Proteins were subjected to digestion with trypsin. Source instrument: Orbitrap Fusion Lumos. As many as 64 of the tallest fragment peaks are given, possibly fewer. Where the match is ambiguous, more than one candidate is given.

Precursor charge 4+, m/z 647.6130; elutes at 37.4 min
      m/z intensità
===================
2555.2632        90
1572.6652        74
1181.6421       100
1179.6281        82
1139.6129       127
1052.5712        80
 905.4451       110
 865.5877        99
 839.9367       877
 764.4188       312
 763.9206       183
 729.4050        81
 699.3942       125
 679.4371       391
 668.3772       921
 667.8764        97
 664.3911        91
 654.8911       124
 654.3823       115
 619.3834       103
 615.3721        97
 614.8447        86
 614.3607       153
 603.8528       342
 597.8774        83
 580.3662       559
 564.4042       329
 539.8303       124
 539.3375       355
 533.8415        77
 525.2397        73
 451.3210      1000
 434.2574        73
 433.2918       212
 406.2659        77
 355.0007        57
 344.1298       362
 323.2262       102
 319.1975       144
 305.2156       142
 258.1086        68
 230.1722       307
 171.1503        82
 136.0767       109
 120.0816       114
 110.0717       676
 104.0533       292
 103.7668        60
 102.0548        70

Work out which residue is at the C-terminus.
K, lysine.

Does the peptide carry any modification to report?
Yes. Present: a TMTpro tag on the N-terminus, a TMTpro tag on K1 and a TMTpro tag on K14.

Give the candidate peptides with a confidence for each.
1. (+304.21)-K(+304.21)QPDEEPMDMVVEK(+304.21) (strong)

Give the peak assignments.
ion	m/z
Imm-E	102.05
Imm-M	104.05
tag ion	305.22
int. PMD	344.13
b2++	433.29
y1	451.32
b4++	539.34
y2	580.37
b5++	603.85
b6++	668.38
y3	679.44
b9++	839.94
b2	865.59
b10++	905.45

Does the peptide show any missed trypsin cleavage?
It contains 1, located after K1.